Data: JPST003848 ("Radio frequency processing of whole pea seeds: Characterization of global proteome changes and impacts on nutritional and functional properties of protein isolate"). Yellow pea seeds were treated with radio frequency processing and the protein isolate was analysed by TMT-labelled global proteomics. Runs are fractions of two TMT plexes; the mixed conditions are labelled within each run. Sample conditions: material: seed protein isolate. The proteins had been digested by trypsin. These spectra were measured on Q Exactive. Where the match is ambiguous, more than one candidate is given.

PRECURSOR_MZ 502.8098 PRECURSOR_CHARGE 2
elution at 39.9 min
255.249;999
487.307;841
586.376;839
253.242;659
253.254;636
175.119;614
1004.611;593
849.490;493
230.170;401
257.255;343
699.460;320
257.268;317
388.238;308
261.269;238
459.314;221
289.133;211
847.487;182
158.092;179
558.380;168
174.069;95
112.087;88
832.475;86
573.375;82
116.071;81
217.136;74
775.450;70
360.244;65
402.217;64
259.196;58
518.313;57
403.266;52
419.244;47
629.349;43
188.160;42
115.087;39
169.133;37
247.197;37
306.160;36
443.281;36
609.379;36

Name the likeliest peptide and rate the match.
1. [+229.1629]-GTVVLMR (confidence 0.99)

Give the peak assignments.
{"immonium R-NH3": 112.09, "y1-NH3": 158.09, "y1": 175.12, "intact tag": 230.17, "a1": 259.20, "y2-NH3": 289.13, "y2": 306.16, "a2": 360.24, "b2": 388.24, "y3-NH3": 402.22, "y3": 419.24, "a3": 459.31, "b3": 487.31, "y4": 518.31, "a4": 558.38, "b4": 586.38, "b5": 699.46, "parent": 1004.61}

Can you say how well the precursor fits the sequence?
The m/z calculates to 502.8098, so the error is -0.1 ppm.

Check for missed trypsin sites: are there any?
Missed cleavages: none.

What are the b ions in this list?
b2, b3, b4 and b5.